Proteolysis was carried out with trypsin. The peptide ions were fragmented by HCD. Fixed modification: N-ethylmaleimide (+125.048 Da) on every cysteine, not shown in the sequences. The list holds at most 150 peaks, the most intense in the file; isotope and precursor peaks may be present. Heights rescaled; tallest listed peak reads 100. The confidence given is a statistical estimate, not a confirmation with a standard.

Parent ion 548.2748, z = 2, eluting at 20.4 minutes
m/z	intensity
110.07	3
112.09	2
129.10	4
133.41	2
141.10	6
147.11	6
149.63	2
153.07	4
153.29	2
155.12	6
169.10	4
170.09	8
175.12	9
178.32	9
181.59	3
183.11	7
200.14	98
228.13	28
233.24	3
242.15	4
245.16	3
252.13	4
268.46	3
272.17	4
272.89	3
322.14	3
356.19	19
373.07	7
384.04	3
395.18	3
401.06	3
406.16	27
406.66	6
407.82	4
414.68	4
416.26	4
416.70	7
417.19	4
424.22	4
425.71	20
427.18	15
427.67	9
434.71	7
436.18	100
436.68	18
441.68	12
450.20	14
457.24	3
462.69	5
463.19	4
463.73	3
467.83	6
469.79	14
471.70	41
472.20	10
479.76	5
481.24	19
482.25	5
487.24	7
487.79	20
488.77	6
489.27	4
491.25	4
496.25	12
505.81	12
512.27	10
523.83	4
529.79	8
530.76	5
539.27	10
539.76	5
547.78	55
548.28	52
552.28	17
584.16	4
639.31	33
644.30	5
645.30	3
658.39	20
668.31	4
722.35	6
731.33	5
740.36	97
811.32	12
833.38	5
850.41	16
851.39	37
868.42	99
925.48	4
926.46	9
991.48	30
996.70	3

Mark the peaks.
147.11	y1
424.22	y4
481.24	y5
552.28	y6
639.31	y7
740.36	y8
868.42	y9
434.71	y9++
491.25	y10++
228.13	b2
356.19	b3
457.24	b4
129.10	y1-H2O
722.35	y8-H2O
850.41	y9-H2O
851.39	y9-NH3
425.71	y9-H2O++
482.25	y10-H2O++
200.14	a2
539.27	p-H2O++
539.76	p-NH3++
242.15	internal-LQ

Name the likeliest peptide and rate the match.
NLQTSAGGGYK - 99%

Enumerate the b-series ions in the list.
b2, b3 and b4.

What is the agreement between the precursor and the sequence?
Calculated m/z 548.2751 implies an error of -0.5 ppm.